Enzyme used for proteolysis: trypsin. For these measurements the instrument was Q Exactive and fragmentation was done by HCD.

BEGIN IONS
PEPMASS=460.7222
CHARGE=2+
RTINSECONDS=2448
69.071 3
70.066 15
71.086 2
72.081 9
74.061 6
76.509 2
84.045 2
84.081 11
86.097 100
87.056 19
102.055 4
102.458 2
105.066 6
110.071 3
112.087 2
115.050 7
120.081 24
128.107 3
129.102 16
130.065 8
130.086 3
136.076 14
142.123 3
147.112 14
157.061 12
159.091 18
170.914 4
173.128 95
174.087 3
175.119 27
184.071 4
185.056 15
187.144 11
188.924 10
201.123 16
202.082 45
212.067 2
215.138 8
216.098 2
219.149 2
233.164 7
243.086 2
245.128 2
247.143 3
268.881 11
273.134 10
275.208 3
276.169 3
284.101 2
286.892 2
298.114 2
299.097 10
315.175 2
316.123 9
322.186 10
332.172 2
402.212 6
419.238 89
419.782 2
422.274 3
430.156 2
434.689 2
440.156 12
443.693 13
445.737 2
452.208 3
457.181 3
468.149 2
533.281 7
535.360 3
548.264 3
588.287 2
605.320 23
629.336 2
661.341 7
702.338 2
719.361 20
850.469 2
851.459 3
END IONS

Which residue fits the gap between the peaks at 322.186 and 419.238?
Difference 97.052, in line with proline (P) (residue mass 97.053).

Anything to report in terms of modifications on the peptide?
No, nothing to report.

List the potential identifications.
  SNNWPFR (99%)

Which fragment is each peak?
419.238 = y3 | 202.082 = b2 | 175.119 = y1 | 120.081 = imm F | 605.320 = y4 | 719.361 = y5 | 87.056 = imm N | 159.091 = imm W | 70.066 = imm P | 185.056 = b2-NH3 | 322.186 = y2 | 299.097 = b3-NH3 | 316.123 = b3 | 402.212 = y3-NH3 | 184.071 = b2-H2O | 174.087 = a2 | 452.208 = p-NH3++ | 702.338 = y5-NH3 | 588.287 = y4-NH3 | 298.114 = b3-H2O | 112.087 = imm R-NH3